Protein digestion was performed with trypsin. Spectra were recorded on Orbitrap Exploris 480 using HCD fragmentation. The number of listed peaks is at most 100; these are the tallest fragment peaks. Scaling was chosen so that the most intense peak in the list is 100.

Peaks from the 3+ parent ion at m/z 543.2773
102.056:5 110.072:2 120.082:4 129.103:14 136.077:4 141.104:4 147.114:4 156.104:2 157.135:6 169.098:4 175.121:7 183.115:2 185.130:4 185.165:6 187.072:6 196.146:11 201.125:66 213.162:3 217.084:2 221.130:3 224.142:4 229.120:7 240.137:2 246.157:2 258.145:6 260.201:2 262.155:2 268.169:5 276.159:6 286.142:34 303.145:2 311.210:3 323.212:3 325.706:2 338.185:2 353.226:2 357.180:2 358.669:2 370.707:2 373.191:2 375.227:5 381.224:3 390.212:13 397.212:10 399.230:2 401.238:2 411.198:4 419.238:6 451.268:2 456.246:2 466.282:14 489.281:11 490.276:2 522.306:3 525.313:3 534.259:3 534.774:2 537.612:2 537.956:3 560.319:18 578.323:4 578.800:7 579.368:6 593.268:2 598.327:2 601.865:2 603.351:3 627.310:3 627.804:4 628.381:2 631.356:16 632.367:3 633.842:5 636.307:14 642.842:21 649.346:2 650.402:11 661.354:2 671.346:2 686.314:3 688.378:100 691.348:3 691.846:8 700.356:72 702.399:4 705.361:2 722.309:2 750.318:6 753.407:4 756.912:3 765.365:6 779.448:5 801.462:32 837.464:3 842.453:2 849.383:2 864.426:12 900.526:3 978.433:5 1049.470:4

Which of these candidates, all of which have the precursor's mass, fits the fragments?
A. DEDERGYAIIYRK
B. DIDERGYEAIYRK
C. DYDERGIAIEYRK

Answer B: DIDERGYEAIYRK. The number of matched b and y ions is 4 for A, 14 for B and 4 for C.

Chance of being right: 99%
Peaks accounted for: y1 (147.114), y3 (466.282), y4 (579.368), y5 (650.402), y5^2 (325.706), y6 (779.448), y9^2 (578.323), y10^2 (642.842), y11^2 (700.356), b2 (229.120), b6 (686.314), b7 (849.383), b8 (978.433), b9 (1049.470), y1-H2O (129.103), y6-H2O^2 (381.224), y10-H2O^2 (633.842), y11-H2O^2 (691.348), y11-NH3^2 (691.846), a2 (201.125), immonium E (102.056), immonium Y (136.077)